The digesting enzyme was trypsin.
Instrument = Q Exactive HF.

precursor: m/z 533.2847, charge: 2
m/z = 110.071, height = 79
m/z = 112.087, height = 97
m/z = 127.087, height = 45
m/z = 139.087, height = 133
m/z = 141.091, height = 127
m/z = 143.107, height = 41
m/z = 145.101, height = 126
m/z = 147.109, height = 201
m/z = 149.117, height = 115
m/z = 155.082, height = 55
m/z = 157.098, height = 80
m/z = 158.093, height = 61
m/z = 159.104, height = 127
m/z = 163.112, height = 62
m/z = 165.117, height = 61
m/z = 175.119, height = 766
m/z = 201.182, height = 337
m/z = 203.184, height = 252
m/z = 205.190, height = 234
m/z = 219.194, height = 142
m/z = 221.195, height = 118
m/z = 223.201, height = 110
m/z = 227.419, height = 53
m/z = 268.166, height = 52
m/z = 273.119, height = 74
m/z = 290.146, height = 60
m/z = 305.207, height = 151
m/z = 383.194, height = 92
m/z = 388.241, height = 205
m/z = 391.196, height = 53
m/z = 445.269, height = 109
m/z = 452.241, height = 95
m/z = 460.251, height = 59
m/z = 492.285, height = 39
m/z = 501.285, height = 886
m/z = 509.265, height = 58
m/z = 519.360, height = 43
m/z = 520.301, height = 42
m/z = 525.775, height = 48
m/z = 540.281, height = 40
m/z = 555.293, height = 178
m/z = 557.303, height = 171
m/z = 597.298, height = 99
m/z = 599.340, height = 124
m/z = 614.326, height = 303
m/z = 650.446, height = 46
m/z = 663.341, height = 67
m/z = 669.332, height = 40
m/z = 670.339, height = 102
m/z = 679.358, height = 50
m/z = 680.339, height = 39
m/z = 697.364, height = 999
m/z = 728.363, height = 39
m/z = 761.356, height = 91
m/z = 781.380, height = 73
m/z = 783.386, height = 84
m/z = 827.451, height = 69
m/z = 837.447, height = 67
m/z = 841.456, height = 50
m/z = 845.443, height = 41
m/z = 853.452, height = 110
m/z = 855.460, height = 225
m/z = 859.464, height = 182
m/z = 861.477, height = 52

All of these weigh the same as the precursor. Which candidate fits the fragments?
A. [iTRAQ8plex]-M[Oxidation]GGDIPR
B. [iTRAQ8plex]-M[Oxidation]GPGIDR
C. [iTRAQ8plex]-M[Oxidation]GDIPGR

The answer is [iTRAQ8plex]-M[Oxidation]GPGIDR, option B.

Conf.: high
Fragment annotation: 501.285 -> precursor-CH4SO++, 175.119 -> y1+, 614.326 -> y6+, 557.303 -> y5+, 445.269 -> b2-CH4SO+, 597.298 -> y6-NH3+, 112.087 -> imm. R-NH3, 452.241 -> b1+, 383.194 -> internal-PGID, 273.119 -> y2-NH3+, 827.451 -> b6-CH4SO+, 663.341 -> b4+, 158.093 -> y1-NH3+, 290.146 -> y2+, 460.251 -> y4+, 509.265 -> b2+, 268.166 -> internal-PGI, 540.281 -> y5-NH3+